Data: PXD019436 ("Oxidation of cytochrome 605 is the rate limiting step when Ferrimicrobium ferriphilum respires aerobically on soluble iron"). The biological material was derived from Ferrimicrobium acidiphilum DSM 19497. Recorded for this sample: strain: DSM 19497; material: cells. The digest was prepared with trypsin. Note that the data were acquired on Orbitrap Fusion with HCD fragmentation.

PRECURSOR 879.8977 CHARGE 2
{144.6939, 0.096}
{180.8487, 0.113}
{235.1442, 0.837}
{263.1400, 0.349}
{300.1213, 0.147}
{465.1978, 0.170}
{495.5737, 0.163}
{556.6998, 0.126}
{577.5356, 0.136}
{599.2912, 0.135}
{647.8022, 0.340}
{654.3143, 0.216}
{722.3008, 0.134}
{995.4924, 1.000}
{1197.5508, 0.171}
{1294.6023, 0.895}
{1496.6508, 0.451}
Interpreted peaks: 654.3143 (y5), 995.4924 (y8), 1197.5508 (y10), 1294.6023 (y11), 647.8022 (y11^2), 1496.6508 (y13), 263.1400 (b2), 465.1978 (b4), 235.1442 (a2), 300.1213 (SDP internal)
Leading candidate: YVSDPSDPMIQSYEK (confidence 90%)
Modified residues: none; Molecular formula: C77H115N17O28S; Precursor error: -0.6 ppm; Share of listed intensity explained: 83%; Bond coverage: 5 of 14; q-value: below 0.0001; Source protein: Uncharacterized protein (FEAC_18960, A0A0D8FVY4); Residues: 632-646; Taxon: Ferrimicrobium acidiphilum; Precursor neutral mass: 1757.781 Da; Termini: one end was not made by the enzyme